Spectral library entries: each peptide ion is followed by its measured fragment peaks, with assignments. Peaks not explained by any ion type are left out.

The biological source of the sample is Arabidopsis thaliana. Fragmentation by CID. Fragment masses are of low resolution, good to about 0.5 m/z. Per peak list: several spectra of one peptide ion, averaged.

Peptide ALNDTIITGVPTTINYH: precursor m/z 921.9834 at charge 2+
- [433.23,2] "y3"
- [724.54,5] "b7-NH3"
- [741.47,5] "b7"
- [742.44,2] "b7 isotope"
- [842.63,9] "b8"
- [843.61,5] "b8 isotope"
- [845.49,100] "y7"
- [846.49,38] "y7 isotope"
- [882.65,18] "b9-NH3"
- [883.63,6] "b9-NH3 isotope"
- [944.52,10] "y8"
- [945.57,4] "y8 isotope"
- [980.65,13] "b10-H2O"
- [998.62,49] "b10"
- [999.59,24] "b10 isotope"
- [1001.55,29] "y9"
- [1002.47,14] "y9 isotope"
- [1095.67,3] "b11"
- [1102.56,27] "y10"
- [1103.59,15] "y10 isotope"
- [1215.71,14] "y11"
- [1216.76,11] "y11 isotope"
- [1328.69,3] "y12"
- [1410.84,5] "b14"
Confidence: 0.99